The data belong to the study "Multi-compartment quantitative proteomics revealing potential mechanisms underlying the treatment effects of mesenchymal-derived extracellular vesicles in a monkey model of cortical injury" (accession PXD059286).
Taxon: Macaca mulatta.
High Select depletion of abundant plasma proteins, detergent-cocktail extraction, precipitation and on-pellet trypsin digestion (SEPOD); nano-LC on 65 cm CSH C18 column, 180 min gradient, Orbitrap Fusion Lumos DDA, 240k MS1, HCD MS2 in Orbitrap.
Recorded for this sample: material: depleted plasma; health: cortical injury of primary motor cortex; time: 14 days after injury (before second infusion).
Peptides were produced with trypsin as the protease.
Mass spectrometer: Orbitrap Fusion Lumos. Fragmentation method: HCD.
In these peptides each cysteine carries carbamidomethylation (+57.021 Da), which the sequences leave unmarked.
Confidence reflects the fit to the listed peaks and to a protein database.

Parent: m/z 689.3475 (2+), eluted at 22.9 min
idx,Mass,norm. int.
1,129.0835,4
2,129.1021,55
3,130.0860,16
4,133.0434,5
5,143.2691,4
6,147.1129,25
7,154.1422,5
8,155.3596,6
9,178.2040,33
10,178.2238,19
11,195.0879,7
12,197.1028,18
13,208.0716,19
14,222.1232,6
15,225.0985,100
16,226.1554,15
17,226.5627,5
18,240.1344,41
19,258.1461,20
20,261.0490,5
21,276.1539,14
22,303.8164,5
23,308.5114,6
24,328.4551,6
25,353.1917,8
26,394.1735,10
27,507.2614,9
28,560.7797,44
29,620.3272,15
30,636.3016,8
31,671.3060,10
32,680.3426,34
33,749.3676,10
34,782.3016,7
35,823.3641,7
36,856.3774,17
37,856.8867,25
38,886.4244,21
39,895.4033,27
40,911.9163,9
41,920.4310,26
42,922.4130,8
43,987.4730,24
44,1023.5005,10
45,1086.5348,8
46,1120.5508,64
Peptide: EKPKCVEISCK [firm, 99%]
Molecular formula: C57H100N16O19S2; Monoisotopic mass: 1376.6792 Da; Error: +0.9 ppm; Precursor neutral mass: 1376.680 Da
Labelled peaks:
147.1129 → y1
394.1735 → y3
507.2614 → y4
636.3016 → y5
895.4033 → y7
1023.5005 → y8
1120.5508 → y9
560.7797 → y9^2
258.1461 → b2
129.1021 → y1-18
130.0860 → y1-17
240.1344 → b2-18
680.3426 → precursor-18^2
133.0434 → immonium C(cam)
Apparently also in the isolation window: SHKSYSCQVTHEGSTVEK/3 at m/z 688.65, with b2 225.0985, y2 276.1539, b3 353.1917, y6 620.3272, y7 749.3676, y8 886.4244, y9 987.4730